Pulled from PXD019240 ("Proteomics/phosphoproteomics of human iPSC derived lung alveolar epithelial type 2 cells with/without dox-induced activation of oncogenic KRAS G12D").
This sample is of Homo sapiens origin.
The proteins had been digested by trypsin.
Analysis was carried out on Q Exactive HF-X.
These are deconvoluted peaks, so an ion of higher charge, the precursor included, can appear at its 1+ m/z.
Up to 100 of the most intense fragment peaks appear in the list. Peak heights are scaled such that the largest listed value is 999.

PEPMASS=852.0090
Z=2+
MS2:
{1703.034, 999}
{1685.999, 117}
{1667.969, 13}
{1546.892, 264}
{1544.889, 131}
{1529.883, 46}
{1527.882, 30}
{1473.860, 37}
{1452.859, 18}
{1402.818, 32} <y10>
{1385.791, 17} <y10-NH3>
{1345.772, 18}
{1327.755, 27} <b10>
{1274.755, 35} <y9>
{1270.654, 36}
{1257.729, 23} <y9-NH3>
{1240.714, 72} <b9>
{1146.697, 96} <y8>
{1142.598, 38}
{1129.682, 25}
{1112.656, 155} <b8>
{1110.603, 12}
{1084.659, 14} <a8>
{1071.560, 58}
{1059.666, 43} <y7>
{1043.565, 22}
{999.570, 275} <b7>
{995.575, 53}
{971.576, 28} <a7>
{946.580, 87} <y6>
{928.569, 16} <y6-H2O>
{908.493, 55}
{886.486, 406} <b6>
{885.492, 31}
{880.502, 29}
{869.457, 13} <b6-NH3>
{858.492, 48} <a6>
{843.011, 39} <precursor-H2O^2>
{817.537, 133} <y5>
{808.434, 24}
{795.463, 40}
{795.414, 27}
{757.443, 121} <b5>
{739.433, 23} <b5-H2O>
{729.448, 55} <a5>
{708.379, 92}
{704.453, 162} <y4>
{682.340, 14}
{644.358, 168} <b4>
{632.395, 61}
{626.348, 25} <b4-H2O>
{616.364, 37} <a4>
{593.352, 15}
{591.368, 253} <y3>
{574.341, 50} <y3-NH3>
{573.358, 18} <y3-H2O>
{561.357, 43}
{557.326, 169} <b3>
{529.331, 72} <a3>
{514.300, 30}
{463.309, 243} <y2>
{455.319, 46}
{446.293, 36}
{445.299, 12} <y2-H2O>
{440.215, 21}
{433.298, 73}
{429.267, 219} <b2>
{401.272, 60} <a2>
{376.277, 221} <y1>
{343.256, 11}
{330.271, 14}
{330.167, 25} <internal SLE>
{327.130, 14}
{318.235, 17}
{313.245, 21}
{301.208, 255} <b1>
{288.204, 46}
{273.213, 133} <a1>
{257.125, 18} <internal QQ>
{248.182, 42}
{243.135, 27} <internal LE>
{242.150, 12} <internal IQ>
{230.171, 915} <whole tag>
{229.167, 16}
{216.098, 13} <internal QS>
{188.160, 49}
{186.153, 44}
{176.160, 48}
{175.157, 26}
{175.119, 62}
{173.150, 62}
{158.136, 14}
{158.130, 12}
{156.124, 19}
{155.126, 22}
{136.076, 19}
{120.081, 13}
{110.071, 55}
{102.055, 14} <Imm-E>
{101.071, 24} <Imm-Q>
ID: (+229.16)-AQQSLELIQSK(+229.16)
Posterior probability: 0.99
Could also be: none in contention
Modifications: a TMT 6/10/11-plex tag on the N-terminus and a TMT 6/10/11-plex tag on K11
Formula: C69[13C]8H133N17[15N]2O23
Mass error: +0.2 ppm
Share of listed intensity explained: 61%
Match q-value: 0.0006
Taxon: Homo sapiens